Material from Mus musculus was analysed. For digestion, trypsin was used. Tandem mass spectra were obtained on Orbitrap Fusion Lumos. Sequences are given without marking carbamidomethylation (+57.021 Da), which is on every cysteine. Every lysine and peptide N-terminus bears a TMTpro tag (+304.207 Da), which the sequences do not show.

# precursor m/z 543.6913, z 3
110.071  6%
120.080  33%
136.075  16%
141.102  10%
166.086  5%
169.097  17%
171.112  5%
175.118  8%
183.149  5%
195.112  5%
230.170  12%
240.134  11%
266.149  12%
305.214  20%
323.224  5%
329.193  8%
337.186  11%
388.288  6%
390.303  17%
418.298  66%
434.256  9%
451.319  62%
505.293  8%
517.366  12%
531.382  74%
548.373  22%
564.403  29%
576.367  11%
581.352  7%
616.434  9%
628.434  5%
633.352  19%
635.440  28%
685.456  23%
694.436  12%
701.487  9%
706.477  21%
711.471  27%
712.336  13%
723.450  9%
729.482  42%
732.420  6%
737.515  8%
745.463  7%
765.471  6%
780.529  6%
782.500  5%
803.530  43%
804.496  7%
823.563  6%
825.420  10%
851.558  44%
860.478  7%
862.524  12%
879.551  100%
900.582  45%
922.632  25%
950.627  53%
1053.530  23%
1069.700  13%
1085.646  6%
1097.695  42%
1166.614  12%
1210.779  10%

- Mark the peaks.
  y1 (451.32); y2 (564.40); y3 (635.44); y4 (706.48); y5 (803.53); y6 (900.58); b1 (418.30); b2 (531.38); b3 (628.43); b4 (729.48); b4-H2O (711.47); a1 (390.30); a4 (701.49); internal-PAA (240.13); internal-PPA (266.15); internal-PPAA (337.19); whole tag (305.21)

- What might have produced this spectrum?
  #1 ILPTPPAALK - very strong, 99%